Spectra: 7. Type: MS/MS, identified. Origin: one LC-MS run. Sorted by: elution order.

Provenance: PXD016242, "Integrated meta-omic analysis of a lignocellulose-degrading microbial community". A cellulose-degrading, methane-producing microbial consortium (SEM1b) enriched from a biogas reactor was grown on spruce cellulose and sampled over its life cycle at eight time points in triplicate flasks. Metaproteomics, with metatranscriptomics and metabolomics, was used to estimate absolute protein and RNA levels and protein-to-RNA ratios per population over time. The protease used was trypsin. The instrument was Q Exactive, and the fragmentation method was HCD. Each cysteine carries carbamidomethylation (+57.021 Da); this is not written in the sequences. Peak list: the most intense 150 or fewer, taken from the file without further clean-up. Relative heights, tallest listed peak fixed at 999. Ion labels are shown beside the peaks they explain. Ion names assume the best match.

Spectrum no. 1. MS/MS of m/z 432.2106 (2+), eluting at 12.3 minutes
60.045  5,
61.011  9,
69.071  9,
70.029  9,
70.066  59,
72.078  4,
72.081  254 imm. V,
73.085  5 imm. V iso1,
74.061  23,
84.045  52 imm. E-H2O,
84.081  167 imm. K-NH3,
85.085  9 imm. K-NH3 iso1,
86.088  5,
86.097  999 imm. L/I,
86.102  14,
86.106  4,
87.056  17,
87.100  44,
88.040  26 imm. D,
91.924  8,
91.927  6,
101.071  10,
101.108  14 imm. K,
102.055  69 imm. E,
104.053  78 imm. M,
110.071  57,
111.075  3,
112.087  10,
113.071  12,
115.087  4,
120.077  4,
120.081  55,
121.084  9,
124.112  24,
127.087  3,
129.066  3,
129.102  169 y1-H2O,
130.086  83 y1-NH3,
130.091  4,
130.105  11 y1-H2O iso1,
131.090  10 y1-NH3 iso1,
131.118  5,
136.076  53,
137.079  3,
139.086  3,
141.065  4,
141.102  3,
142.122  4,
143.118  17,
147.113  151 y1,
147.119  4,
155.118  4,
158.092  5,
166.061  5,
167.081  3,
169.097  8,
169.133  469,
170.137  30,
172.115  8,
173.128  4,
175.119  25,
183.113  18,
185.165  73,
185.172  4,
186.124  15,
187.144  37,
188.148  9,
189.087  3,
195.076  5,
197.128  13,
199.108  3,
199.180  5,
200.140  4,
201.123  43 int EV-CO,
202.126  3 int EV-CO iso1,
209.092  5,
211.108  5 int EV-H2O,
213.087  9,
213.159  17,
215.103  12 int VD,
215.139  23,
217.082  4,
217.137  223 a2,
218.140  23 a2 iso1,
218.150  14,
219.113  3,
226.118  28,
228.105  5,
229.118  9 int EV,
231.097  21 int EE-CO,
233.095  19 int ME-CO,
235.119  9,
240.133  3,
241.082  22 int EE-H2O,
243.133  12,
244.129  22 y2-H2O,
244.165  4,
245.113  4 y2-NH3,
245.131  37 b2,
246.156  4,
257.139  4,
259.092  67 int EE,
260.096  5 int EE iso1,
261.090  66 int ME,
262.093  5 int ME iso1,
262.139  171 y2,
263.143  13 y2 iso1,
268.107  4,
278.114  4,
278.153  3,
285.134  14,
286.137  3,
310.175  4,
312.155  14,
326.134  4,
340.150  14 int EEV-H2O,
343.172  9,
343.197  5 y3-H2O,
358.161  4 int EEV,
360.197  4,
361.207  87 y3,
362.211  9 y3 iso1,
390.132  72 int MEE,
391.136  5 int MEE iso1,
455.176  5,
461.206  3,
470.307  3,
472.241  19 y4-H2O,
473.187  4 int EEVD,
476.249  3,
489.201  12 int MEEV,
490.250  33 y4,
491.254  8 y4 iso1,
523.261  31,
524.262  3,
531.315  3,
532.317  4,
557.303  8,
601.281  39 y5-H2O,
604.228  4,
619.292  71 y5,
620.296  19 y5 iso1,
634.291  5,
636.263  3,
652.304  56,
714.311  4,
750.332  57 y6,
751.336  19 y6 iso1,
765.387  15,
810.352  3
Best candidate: LMEEVDK
Posterior probability: 0.90
PTMs: none; Formula: C36H62N8O14S; Precursor mass error: -4.6 ppm; Bonds covered: 6 of 6; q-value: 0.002; Observed mass: 862.407 Da

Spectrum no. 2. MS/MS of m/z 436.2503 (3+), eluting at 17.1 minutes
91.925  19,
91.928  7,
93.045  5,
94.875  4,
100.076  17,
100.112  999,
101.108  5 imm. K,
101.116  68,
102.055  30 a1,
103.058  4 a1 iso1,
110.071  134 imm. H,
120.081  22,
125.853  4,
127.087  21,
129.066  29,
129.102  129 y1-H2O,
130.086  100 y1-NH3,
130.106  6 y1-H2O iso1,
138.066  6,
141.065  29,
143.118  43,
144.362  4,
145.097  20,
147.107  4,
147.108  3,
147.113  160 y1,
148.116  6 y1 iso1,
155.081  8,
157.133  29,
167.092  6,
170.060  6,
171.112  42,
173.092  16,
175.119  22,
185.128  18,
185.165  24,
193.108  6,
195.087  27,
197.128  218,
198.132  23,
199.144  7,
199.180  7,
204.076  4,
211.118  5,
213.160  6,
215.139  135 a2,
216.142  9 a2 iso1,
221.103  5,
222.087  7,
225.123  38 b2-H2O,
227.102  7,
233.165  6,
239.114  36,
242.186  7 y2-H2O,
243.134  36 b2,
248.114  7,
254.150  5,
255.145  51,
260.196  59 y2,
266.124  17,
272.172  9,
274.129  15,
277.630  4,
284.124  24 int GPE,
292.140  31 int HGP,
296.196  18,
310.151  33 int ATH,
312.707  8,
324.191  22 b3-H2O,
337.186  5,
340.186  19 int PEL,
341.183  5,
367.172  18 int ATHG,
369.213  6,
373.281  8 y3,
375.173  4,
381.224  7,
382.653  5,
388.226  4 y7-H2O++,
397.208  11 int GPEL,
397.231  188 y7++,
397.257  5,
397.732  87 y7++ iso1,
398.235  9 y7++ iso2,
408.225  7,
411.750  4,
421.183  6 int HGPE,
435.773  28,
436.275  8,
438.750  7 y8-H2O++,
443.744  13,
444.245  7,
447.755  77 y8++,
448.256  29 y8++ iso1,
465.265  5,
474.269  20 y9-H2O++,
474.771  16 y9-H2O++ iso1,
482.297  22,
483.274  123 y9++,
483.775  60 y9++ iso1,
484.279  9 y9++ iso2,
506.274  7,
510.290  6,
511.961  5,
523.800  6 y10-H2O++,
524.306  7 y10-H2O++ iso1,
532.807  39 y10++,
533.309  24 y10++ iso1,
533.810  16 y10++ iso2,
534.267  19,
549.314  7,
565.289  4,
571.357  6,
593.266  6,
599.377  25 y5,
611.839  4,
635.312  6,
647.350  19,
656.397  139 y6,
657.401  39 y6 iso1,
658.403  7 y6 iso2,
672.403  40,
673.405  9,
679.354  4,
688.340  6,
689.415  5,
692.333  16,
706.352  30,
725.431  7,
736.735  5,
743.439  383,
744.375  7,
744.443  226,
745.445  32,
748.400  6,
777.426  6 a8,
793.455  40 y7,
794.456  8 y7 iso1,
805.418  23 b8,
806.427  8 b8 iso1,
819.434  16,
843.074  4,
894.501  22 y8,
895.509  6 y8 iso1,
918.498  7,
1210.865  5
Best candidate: ELVATHGPELLK
Posterior probability: 0.99
PTMs: none; Formula: C59H99N15O18; Precursor mass error: -0.1 ppm; Bonds covered: 10 of 11; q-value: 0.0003; Observed mass: 1305.729 Da

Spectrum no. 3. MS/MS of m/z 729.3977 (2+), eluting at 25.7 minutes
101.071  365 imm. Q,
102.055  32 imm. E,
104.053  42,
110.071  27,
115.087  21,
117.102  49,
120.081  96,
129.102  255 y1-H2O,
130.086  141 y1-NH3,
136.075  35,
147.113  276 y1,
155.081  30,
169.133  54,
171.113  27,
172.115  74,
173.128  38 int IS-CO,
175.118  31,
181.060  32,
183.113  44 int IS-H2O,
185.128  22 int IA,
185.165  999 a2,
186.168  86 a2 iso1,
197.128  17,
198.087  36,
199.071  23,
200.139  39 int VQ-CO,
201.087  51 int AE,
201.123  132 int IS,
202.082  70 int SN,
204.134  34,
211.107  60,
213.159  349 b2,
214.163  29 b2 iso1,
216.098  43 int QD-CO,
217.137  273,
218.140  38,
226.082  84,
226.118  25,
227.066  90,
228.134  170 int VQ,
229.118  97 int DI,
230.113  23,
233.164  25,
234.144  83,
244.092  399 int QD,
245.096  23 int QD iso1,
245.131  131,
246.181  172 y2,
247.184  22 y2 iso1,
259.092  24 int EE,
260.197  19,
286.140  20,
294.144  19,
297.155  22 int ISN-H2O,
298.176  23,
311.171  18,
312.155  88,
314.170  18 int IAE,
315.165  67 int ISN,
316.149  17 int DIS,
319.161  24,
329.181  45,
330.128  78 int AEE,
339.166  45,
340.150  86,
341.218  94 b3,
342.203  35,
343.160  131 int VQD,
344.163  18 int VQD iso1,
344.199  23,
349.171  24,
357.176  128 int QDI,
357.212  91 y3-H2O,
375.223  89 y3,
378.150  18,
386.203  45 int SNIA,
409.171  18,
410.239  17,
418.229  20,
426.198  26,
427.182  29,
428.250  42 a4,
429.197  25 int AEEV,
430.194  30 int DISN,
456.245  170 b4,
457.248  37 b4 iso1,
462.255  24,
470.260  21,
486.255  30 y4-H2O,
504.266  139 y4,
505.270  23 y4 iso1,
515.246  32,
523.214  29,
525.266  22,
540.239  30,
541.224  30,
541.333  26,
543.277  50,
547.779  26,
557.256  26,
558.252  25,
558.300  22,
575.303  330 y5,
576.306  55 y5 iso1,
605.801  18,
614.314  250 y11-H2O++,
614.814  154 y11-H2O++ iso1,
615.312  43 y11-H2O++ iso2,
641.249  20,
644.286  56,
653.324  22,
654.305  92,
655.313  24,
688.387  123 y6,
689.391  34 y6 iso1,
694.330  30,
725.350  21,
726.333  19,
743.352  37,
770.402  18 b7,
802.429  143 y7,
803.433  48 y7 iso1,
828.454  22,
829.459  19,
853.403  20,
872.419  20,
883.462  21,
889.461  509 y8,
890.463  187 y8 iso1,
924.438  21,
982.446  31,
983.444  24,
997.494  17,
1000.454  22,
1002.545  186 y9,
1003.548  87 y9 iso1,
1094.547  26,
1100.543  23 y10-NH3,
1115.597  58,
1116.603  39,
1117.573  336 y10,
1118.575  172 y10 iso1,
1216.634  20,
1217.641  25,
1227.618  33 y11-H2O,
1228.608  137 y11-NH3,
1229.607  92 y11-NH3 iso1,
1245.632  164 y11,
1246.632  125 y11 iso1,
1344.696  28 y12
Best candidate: IVQDISNIAEEVK
Posterior probability: 0.99
PTMs: none; Formula: C63H108N16O23; Precursor mass error: +2.4 ppm; Bonds covered: 12 of 12; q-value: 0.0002; Observed mass: 1456.781 Da

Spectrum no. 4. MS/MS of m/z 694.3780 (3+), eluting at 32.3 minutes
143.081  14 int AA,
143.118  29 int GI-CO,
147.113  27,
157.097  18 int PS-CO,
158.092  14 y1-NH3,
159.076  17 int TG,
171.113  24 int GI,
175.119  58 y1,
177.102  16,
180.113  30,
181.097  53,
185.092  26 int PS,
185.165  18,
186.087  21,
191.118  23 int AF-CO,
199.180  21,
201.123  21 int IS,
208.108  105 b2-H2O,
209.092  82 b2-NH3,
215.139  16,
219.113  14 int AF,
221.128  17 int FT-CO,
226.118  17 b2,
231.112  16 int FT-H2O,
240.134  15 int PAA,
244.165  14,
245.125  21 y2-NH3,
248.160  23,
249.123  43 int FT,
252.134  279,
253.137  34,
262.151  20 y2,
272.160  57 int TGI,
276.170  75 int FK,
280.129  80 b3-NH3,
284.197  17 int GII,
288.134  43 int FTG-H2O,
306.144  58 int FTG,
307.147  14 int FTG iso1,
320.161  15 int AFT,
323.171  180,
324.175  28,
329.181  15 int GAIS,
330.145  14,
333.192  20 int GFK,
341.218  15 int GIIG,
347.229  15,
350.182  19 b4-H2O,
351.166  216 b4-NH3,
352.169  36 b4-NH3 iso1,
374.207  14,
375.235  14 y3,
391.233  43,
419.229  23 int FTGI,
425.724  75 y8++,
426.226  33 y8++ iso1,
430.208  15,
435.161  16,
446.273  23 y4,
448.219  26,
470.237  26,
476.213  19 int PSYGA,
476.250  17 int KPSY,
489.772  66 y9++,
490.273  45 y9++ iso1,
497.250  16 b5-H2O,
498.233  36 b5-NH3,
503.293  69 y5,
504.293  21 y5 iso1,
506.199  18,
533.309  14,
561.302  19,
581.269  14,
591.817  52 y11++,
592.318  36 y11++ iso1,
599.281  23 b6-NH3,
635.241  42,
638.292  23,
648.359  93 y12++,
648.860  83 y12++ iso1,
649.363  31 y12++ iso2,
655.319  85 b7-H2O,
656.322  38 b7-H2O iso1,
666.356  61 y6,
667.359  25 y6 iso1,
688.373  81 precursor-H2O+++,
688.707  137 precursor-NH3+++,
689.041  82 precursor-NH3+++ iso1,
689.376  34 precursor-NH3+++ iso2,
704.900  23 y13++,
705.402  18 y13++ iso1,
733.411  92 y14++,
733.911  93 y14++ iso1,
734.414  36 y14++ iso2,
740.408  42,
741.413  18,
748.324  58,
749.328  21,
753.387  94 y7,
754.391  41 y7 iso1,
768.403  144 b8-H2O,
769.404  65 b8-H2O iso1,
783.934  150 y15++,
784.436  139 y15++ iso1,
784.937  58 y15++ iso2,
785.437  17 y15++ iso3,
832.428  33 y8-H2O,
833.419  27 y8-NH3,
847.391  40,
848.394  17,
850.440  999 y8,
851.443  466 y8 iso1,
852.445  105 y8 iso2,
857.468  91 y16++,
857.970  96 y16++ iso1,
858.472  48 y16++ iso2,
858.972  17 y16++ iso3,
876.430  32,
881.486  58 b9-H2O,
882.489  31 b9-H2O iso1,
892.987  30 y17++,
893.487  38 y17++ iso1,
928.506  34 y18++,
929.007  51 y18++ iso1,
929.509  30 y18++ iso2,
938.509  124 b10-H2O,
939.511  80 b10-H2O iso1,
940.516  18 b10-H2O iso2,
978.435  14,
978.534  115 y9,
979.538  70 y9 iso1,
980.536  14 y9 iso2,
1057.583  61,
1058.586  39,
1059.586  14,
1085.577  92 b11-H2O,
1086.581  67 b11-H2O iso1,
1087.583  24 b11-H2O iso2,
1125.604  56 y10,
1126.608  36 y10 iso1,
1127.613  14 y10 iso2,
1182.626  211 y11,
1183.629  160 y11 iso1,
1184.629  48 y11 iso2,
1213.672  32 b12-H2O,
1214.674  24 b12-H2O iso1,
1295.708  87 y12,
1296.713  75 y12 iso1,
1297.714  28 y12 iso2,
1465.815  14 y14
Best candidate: QPAAFTGIIGFKPSYGAISR
Posterior probability: 0.99
PTMs: none; Formula: C97H149N25O26; Precursor mass error: +0.8 ppm; Bonds covered: 18 of 19; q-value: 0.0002; Observed mass: 2080.112 Da

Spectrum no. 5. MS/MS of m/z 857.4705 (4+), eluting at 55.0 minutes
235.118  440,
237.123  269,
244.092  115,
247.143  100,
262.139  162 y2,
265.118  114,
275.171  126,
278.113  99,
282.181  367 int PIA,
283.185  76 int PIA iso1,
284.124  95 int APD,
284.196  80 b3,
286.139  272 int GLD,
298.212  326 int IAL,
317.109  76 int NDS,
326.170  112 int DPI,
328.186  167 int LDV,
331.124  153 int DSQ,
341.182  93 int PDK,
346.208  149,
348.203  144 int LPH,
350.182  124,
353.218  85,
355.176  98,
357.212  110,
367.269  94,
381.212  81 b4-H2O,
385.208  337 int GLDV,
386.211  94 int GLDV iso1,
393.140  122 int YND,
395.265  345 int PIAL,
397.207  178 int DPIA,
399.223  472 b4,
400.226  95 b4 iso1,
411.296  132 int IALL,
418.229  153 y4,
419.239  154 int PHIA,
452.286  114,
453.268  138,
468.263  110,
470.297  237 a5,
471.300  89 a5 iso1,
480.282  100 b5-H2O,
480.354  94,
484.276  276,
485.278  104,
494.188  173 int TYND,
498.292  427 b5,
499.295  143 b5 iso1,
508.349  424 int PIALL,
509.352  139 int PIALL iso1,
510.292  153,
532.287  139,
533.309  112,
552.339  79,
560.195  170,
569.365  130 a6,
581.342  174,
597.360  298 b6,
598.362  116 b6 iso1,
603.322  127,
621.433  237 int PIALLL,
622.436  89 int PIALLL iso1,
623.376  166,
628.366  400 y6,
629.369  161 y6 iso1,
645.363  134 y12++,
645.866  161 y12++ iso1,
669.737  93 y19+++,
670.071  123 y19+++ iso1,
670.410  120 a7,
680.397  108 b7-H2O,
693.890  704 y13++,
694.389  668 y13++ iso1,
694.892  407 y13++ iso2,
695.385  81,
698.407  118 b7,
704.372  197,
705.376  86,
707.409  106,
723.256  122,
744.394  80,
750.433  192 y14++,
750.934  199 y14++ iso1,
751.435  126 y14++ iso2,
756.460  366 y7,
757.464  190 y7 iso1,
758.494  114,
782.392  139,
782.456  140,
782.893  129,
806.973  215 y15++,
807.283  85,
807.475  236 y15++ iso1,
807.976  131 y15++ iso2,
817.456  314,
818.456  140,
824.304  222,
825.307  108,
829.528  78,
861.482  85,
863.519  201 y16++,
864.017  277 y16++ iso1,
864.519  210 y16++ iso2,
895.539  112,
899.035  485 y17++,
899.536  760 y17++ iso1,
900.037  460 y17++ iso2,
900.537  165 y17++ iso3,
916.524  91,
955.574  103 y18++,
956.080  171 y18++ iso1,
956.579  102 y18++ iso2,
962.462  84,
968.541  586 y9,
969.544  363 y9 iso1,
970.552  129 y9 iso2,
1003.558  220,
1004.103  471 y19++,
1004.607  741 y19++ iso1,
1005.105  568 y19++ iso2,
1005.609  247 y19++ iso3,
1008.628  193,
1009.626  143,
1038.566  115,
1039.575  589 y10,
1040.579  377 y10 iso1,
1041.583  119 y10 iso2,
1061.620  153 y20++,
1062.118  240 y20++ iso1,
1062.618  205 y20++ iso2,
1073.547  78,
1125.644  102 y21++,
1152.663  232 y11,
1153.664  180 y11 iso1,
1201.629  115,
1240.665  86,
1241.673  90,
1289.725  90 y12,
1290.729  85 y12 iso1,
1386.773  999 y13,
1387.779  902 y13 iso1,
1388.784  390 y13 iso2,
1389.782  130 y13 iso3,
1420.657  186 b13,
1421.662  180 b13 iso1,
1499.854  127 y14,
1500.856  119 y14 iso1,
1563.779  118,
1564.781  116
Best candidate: LGLDVVTYNDSQDPIALLLPHIAPDKPLGVDK
Posterior probability: 0.99
PTMs: none; Formula: C156H252N38O48; Precursor mass error: +2.4 ppm; Bonds covered: 22 of 31; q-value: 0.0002; Observed mass: 3425.853 Da

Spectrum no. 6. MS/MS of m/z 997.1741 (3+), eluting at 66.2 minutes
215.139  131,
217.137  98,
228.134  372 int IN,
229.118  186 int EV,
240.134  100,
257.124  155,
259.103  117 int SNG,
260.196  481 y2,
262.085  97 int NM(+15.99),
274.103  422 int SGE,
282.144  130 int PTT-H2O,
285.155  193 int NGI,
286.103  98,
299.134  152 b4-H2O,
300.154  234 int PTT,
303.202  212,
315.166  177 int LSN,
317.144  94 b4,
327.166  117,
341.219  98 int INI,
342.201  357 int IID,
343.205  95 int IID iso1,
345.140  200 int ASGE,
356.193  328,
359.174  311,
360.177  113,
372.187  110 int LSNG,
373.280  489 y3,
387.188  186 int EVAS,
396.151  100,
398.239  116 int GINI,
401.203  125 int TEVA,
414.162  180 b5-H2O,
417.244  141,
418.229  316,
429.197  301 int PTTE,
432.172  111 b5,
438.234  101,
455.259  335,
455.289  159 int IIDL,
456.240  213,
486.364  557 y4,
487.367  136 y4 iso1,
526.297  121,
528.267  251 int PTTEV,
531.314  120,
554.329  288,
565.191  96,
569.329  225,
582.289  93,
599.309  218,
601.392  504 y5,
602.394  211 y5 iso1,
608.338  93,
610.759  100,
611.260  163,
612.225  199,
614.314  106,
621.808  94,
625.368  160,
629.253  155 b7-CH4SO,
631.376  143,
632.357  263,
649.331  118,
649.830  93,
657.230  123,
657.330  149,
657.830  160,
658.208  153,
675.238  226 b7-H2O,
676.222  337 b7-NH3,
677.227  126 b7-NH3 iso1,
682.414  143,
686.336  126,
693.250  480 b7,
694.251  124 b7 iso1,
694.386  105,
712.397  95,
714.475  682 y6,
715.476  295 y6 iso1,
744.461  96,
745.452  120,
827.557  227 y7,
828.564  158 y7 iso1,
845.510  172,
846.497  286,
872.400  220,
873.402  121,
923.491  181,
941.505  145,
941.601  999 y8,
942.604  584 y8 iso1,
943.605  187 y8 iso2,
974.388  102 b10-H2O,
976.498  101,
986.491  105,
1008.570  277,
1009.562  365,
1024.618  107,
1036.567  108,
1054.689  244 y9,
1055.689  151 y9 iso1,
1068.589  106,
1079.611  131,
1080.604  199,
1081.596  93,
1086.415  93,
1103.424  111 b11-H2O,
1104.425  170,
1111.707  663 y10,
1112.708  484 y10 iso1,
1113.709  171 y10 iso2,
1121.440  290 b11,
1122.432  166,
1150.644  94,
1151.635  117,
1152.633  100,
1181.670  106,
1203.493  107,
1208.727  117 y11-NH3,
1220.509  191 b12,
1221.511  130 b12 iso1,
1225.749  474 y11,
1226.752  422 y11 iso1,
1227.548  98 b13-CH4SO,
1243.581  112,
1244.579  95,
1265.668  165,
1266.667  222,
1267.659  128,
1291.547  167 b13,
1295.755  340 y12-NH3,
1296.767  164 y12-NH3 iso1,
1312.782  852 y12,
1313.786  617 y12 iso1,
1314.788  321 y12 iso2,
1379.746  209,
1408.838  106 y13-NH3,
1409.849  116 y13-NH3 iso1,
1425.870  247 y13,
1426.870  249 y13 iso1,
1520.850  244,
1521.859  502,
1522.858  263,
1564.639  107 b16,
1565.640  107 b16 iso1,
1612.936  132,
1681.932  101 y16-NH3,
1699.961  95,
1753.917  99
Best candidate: GASTDNM(+15.99)PTTEVASGELSNGINIIDLLLK
Posterior probability: 0.99
PTMs: oxidation on M7; Formula: C126H213N33O48S; Precursor mass error: +1.4 ppm; Bonds covered: 18 of 28; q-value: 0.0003; Observed mass: 2988.500 Da

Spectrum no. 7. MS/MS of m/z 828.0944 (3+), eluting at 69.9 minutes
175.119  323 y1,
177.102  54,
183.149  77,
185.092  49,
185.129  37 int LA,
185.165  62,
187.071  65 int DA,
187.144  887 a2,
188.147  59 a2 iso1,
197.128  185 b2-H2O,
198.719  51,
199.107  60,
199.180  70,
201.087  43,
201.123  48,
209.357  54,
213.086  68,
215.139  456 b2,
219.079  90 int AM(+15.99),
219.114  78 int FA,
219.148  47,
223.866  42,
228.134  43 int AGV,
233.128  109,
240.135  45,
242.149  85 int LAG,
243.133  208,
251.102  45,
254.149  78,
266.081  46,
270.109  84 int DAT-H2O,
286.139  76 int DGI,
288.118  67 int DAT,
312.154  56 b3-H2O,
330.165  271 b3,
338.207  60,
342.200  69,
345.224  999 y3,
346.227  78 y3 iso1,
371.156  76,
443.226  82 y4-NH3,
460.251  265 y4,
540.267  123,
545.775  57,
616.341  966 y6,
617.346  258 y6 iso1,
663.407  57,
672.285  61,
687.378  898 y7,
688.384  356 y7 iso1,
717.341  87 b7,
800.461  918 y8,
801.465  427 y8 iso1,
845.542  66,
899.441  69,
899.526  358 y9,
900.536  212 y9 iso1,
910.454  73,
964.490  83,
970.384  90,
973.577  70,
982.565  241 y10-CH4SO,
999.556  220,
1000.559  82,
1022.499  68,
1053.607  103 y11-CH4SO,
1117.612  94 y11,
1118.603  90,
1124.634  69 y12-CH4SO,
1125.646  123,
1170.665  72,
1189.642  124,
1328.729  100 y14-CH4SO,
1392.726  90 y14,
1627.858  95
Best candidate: TIDATTNPYLGFAAM(+15.99)VLAGVDGIR
Posterior probability: 0.99
PTMs: oxidation on M15; Formula: C110H176N28O35S; Precursor mass error: +1.6 ppm; Bonds covered: 12 of 23; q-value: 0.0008; Observed mass: 2481.261 Da